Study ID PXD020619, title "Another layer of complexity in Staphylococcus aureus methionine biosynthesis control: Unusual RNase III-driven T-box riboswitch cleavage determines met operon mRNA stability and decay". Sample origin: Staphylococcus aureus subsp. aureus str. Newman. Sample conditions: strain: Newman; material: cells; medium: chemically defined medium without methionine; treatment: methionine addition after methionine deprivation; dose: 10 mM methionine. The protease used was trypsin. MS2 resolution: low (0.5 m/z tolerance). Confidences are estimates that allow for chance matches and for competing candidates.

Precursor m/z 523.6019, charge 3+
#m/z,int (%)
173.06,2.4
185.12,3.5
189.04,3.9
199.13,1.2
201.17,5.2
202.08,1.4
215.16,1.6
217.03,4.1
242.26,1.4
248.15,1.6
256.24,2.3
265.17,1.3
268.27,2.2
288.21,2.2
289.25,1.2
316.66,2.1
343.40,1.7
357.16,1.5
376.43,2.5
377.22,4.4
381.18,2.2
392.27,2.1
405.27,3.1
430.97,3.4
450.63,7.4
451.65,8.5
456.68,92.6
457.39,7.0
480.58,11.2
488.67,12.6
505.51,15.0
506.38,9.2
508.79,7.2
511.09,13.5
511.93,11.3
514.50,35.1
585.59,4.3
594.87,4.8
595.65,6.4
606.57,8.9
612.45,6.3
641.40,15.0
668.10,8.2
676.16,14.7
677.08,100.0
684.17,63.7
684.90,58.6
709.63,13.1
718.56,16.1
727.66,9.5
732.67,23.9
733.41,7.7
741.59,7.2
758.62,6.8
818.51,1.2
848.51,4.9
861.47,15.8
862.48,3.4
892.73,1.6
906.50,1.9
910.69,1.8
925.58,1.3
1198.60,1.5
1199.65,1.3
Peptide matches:
* SEYEK[+8.0142]YEHNILK[+8.0142] (0.99)
Modifications: a heavy SILAC label on K5 and a heavy SILAC label on K12
Elemental formula: C58[13C]12H105N13[15N]4O23
Calculated mass: 1567.7853 Da
Precursor error: -0.9 ppm
Explained intensity: 24%
Backbone bonds with an ion: 6 of 11
Observed mass: 1567.784 Da
Order not fixed by the main ion series: E4-E7, H8-N9, L11-K12
Peak assignments:
y10++	677.08
y11-H2O++	732.67
y10+++	451.65
y10-H2O++	668.10
y11++	741.59
y9++	595.65
b9++	594.87
b2+	217.03
a2+	189.04
y2+	268.27
y5++	316.66